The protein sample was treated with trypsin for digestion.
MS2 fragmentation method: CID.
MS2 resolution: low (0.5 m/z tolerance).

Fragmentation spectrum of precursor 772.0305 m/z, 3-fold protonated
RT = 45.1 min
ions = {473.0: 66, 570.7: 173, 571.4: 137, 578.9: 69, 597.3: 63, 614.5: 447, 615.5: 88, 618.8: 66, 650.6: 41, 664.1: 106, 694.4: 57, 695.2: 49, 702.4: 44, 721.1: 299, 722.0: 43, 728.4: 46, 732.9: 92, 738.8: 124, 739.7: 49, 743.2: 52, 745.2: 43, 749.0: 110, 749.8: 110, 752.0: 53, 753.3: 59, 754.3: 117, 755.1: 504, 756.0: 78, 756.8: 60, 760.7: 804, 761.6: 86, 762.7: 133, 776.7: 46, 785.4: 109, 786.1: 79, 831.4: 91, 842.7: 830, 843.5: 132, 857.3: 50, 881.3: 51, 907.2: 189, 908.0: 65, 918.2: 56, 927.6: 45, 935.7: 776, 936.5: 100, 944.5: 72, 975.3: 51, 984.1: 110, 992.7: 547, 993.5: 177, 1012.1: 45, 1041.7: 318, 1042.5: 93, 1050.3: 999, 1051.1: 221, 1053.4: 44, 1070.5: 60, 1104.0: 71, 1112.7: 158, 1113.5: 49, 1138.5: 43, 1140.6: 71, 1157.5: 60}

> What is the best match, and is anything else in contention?
TNDNGENENVSPVIESNPEKK
Confidence: 99%

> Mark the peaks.
m/z 570.7: y10++
m/z 614.5: y11++
m/z 664.1: y12++
m/z 702.4: y6
m/z 721.1: y13++
m/z 745.2: b7
m/z 785.4: y14++
m/z 831.4: y7
m/z 842.7: y15++
m/z 857.3: b8-NH3
m/z 907.2: y16++ or b17++
m/z 935.7: y17++
m/z 944.5: y8
m/z 992.7: y18++
m/z 1050.3: y19++
m/z 1140.6: y10

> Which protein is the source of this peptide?
Mitochondria-eating protein C-terminal domain-containing protein (A0A8W8KSA7), residues 691 to 711.

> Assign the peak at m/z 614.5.
It is y11++ at m/z 614.5: the last 11 residues (SPVIESNPEKK), charge 2+.

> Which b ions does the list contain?
b7.